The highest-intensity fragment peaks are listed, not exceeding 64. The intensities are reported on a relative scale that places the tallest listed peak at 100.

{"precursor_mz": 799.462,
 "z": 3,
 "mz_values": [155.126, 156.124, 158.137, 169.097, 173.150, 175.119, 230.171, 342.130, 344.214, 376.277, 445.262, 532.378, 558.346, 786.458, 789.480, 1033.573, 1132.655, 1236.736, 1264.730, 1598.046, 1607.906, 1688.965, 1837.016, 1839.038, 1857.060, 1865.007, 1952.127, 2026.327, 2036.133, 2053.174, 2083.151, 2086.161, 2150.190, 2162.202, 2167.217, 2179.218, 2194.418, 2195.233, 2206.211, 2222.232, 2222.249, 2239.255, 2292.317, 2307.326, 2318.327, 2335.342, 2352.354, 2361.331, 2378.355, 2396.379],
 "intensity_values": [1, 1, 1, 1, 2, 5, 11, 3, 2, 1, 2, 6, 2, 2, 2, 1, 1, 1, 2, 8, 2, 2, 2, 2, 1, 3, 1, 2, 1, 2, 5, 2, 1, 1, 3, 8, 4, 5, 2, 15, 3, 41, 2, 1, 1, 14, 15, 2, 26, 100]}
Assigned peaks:
* 175.119 = y1
* 532.378 = y2
* 789.480 = y4
* 1132.655 = y7
* 1839.038 = y11
* 1952.127 = y12
* 2053.174 = y13
* 344.214 = b1
* 445.262 = b2
* 558.346 = b3
* 1264.730 = b7
* 1607.906 = b10
* 1865.007 = b12
* 2222.249 = b13
* 2036.133 = y13-17
* 1236.736 = a7
* 1837.016 = a12
* 2396.379 = parent
* 230.171 = tag ion
Putative peptide: [+229.1629]-NTLPTK[+229.1629]ETIEQEK[+229.1629]R, carrying a sodium ion in place of a proton (+21.982 Da) at an undetermined site
Match confidence: tentative
Measured neutral mass: 2395.364 Da

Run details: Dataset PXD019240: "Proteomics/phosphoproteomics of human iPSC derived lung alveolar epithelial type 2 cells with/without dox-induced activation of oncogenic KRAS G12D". Sample organism: Homo sapiens. Experimental condition: strain: iPSC line with NKX2-1 GFP and SFTPC tdTomato reporters; material: iPSC-derived alveolar epithelial type 2 cells; genotype: doxycycline-inducible KRAS G12D in AAVS1; extract: whole proteome; tmt mix: doxycycline vs vehicle. Enzyme: trypsin. Instrument used: Q Exactive HF-X. Peaks come from MaxQuant's processed lists, in which most multiply charged fragments are given as 1+.